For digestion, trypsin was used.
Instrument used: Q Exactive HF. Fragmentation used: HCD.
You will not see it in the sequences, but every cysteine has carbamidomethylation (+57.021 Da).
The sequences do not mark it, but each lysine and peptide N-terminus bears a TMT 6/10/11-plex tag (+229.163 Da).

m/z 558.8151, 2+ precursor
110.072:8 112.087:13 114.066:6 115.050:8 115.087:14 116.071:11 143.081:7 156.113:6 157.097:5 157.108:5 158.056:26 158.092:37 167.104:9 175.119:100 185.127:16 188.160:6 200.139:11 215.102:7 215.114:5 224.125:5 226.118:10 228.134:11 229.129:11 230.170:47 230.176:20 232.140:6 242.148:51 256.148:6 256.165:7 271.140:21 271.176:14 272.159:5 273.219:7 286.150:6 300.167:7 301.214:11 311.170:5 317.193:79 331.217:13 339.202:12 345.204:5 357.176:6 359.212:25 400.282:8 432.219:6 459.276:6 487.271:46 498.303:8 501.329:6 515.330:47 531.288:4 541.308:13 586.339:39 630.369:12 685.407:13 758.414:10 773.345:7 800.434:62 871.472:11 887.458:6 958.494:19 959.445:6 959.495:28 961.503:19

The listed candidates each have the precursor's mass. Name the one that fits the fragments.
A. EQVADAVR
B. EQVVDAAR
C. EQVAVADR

B, namely EQVVDAAR. b and y ions that find a matching peak: 7 for A, 11 for B and 7 for C.

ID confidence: secure
Interpreted peaks: imm R-NH3 (112.087); internal AA-CO (115.087); internal AA (143.081); y1-H2O (157.108); y1-NH3 (158.092); y1 (175.119); internal QV-CO (200.139); internal VD (215.102); internal QV (228.134); y2-NH3 (229.129); whole tag (230.170); y3-NH3 (300.167); y3 (317.193); a1 (331.217); internal VDAA (357.176); b1 (359.212); y4 (432.219); a2 (459.276); b2 (487.271); y5 (531.288); b3 (586.339); b4 (685.407); y7 (758.414); b5 (800.434); b6 (871.472)